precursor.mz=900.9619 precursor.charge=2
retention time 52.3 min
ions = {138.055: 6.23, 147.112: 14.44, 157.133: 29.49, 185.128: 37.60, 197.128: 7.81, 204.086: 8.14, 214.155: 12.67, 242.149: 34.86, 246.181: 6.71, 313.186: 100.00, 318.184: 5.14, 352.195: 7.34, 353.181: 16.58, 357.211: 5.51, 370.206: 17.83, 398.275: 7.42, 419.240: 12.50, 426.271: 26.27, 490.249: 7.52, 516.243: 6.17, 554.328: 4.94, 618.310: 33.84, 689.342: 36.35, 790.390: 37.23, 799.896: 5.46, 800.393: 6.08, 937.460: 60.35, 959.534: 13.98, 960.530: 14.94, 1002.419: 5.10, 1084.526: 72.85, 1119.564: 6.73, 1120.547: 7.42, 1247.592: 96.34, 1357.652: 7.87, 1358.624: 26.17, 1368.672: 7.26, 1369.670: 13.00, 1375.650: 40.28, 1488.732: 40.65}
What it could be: {"ALQLQYFFTAGADEVK": "99%"}
Modifications: none
Precursor mass error: -0.1 ppm
Bonds covered: 12 of 15
Protein match: Obg-like ATPase 1 (NEZAVI_LOCUS12966, A0A9P0HMG8)
Protein positions: 300-315
Order taken from the database: A1-L2, G11-A12, D13-E14
Matched peaks:
- 313.186: b3
- 1247.592: y11
- 1084.526: y10
- 937.460: y9
- 1488.732: y13
- 1375.650: y12
- 185.128: b2
- 790.390: y8
- 689.342: y7
- 242.149: int(LQ)
- 618.310: y6
- 157.133: a2
- 426.271: b4
- 1358.624: y12-NH3
- 370.206: int(QLQ)
- 147.112: y1
- 214.155: int(LQ-CO)
- 490.249: y4
- 398.275: a4
- 246.181: y2
- 800.393: y14-NH3 2+
- 357.211: y3-H2O
- 799.896: y14-H2O 2+
- 554.328: b5

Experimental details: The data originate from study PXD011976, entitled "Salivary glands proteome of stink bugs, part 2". organism=Nezara viridula. Enzyme: trypsin. The data come from Q Exactive Plus.